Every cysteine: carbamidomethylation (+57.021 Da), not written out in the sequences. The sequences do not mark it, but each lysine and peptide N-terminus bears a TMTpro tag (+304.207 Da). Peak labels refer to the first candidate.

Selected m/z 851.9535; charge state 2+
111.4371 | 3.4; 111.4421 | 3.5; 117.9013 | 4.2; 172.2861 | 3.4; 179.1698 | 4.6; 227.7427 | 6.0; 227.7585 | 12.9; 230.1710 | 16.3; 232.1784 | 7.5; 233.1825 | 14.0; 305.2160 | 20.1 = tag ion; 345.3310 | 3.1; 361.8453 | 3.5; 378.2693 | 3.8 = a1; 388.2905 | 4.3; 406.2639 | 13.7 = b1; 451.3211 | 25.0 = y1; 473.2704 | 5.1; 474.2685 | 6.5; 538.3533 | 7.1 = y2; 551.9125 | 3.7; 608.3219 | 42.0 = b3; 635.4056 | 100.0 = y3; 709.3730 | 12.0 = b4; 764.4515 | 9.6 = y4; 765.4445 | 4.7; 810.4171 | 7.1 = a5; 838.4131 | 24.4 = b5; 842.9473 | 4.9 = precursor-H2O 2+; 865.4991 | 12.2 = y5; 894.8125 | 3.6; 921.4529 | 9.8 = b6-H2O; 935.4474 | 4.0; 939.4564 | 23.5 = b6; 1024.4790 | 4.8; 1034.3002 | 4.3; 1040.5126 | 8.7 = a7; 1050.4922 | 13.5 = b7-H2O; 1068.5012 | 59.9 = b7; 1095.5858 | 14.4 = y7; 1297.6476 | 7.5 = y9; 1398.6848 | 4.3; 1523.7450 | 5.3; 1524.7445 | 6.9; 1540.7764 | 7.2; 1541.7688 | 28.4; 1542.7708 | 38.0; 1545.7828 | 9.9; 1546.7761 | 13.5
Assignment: TSDTETEPSK
Confidence in the match: very strong
Modifications: only the fixed ones
Error: +0.4 ppm
Matched intensity: 64%
Cleavages seen: 8 of 9
Protein match: Proliferation marker protein Ki-67 (MKI67, P46013)
Protein's organism: Homo sapiens
Neutral mass: 1701.892 Da
Order taken from the database: S2-D3

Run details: Sample organism: Homo sapiens. Conditions of this sample: material: cells. Digestion: trypsin. Method used for fragmentation: HCD.